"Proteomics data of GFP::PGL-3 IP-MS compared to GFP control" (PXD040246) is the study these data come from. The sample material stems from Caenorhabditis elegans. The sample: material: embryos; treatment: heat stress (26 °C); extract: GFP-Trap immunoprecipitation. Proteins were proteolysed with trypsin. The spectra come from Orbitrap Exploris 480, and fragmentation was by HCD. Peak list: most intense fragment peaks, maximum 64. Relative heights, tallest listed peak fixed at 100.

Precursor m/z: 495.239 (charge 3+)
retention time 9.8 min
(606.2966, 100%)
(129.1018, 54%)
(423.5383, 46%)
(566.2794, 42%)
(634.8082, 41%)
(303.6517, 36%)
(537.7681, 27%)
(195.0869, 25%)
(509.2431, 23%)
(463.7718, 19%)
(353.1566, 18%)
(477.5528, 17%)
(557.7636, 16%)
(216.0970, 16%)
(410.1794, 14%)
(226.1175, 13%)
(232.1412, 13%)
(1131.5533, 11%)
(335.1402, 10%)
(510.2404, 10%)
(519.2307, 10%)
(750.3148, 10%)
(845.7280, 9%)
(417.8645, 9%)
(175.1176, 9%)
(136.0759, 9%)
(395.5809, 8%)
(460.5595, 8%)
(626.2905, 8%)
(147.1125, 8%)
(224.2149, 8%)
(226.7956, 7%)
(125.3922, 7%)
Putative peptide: SQHGPENKPNYGR
Estimated confidence: 0.99
PTMs: none | Molecular formula: C62H94N22O21 | Calculated monoisotopic mass: 1482.6964 Da | Explained intensity: 72% | Cleavages seen: 8 of 12 | From protein: Nuclear pore complex protein 14 (npp-14, Q17602) | Protein positions: 238-250 | Species: Caenorhabditis elegans | Observed mass: 1482.695 Da | Stretches of unproven order: S1-Q2, P5-N7, N10-Y11
Annotation: 606.30 [y5]; 423.54 [y11^3]; 566.28 [y10^2]; 634.81 [y11^2]; 303.65 [y5^2]; 537.77 [y9^2]; 195.09 [HG internal]; 509.24 [y4]; 353.16 [b3]; 557.76 [y10-NH3^2]; 216.10 [b2]; 410.18 [b4]; 232.14 [y2]; 1131.55 [y10]; 335.14 [b3-H2O]; 750.31 [b7]; 175.12 [y1]; 136.08 [Y immonium]; 626.29 [y11-NH3^2]